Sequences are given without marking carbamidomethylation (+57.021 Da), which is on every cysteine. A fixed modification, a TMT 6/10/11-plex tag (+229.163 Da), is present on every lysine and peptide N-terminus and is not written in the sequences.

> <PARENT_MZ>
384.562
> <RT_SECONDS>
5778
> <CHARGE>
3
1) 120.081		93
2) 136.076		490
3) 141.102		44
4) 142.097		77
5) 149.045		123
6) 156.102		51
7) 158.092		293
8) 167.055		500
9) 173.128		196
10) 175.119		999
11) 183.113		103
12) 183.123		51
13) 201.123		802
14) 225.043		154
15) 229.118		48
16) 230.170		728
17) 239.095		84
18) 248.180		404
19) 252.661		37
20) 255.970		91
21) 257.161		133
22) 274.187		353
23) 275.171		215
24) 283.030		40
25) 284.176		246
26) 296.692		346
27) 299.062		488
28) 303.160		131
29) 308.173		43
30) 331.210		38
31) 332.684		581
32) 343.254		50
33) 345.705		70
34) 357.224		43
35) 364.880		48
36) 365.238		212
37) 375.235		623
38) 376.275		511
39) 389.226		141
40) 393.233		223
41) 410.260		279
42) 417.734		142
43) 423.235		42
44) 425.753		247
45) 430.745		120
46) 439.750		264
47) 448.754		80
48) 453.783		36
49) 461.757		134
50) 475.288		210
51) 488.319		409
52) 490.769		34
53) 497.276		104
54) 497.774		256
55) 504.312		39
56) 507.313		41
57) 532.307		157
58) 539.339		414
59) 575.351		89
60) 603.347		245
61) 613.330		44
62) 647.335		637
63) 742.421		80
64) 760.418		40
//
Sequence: YRDLTVR (very high)
PTMs: only the fixed ones; Molecular formula: C48[13C]4H87N14[15N]O14; Monoisotopic mass: 1150.6661 Da; Explained intensity: 58%; Cleavages seen: 6 of 6; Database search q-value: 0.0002; Protein match: Tumor susceptibility gene 101 protein (TSG101, Q99816); Species: Homo sapiens; Measured neutral mass: 1150.664 Da
Assigned peaks:
136.076  imm(Y)
158.092  y1-NH3
173.128  int(TV-CO)
175.119  y1
183.113  int(TV-H2O)
201.123  int(TV)
229.118  int(DL)
230.170  intact tag
257.161  y2-NH3
274.187  y2
275.171  b2²⁺
332.684  b3²⁺
357.224  y3-H2O
365.238  a1
375.235  y3
389.226  b4²⁺
393.233  b1
430.745  b5-H2O²⁺
439.750  b5²⁺
488.319  y4
532.307  b2-NH3
603.347  y5
647.335  b3-NH3
742.421  y6-NH3
760.418  b4-NH3

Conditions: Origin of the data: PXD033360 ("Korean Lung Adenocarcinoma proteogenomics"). The sample originates from Homo sapiens. Recorded for this sample: material: lung tissue; clinical group: never-smoker lung adenocarcinoma without EGFR or ALK alteration; extract: tryptic peptides, high-pH reversed-phase fraction, global proteome; fraction: 17. Proteolysis: trypsin. For these measurements the instrument was Q Exactive and fragmentation was done by HCD.